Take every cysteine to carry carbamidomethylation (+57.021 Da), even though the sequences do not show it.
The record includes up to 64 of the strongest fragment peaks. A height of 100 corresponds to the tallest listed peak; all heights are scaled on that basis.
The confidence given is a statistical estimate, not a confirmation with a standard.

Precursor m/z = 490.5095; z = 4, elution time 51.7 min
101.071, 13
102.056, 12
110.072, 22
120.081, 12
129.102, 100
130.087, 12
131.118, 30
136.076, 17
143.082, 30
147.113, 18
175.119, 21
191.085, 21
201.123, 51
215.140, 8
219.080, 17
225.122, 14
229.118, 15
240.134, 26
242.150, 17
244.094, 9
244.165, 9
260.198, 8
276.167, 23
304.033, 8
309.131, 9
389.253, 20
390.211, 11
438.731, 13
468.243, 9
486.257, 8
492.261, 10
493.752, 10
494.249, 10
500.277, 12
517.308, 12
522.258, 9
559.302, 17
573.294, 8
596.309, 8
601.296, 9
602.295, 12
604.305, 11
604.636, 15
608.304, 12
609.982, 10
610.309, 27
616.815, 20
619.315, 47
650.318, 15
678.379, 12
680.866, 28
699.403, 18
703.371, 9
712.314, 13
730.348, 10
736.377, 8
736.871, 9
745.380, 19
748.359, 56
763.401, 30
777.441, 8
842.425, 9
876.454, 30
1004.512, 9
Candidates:
- LQDLEKDLQKEQTNTR [99%]
Calculated monoisotopic mass: 1958.0069 Da
Precursor error: +1.0 ppm
Explained intensity: 39%
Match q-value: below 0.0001
Taxon: Helicobacter cinaedi
Order taken from the database: L1-Q2, D3-L4, Q12-T13
Fragment matches: 175.12 (y1), 276.17 (y2), 390.21 (y3), 619.32 (y5), 748.36 (y6), 876.45 (y7), 438.73 (y7^2), 1004.51 (y8), 559.30 (y9^2), 616.82 (y10^2), 680.87 (y11^2), 745.38 (y12^2), 573.29 (y14^3), 242.15 (b2), 842.43 (b7), 602.30 (y5-17), 730.35 (y6-18), 493.75 (y8-18^2), 494.25 (y8-17^2), 608.30 (y10-17^2), 736.38 (y12-18^2), 736.87 (y12-17^2), 225.12 (b2-17), 486.26 (p-17^4), 101.07 (imm Q), 102.06 (imm E)

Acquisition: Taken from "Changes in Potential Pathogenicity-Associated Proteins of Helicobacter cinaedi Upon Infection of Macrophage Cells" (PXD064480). In terms of species, the sample is from Helicobacter cinaedi CCUG 18818 = ATCC BAA-847. Conditions of this sample: strain: ATCC BAA-847. Enzyme: trypsin. Data were collected on Q Exactive HF.